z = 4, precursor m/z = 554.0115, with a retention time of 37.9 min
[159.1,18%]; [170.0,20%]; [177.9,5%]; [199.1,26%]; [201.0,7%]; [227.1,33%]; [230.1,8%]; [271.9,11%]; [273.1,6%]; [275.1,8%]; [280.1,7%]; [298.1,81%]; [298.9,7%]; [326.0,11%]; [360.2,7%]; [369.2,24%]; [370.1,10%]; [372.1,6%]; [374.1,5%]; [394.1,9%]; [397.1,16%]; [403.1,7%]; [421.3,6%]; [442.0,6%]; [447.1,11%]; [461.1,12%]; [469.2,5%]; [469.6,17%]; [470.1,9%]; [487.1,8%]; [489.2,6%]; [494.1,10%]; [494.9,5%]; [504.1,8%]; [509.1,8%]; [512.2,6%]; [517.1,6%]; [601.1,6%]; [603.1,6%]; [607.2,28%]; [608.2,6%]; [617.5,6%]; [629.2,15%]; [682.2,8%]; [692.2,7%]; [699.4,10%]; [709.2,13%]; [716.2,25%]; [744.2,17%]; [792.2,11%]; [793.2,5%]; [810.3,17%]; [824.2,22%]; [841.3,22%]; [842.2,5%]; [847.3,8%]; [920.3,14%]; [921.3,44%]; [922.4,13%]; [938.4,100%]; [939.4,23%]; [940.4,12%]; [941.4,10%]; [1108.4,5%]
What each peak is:
447.1 → y3 +HYK
607.2 → y4 +C(cam)
744.2 → y5 +H
841.3 → y6 +P
421.3 → y6^2+
938.4 → y7 +P
469.6 → y7^2+
1108.4 → y9 +AV
201.0 → b2 +VT
489.2 → b4 +QC(cam)
603.1 → b5 +N
716.2 → b6 +L
824.2 → y6-17
920.3 → y7-18
921.3 → y7-17
629.2 → b11-18^2+ or y15^3+
608.2 → y4 13C
842.2 → y6 13C
922.4 → y7-17 13C
939.4 → y7 13C
Best candidate: VTQC(cam)NLYPEAVPPHC(cam)HYK, probability 0.99
Elemental formula: C98H145N27O28S2; Share of listed intensity explained: 43%; Backbone bonds with an ion: 10 of 17; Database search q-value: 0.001; Precursor neutral mass: 2212.017 Da; Residues the ladder does not order: V1-T2, Q3-C4, Y7-E9, A10-V11, H16-K18

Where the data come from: The protease here was trypsin. Precursors were fragmented using HCD. The fragment scans are low resolution (about ±0.5 m/z).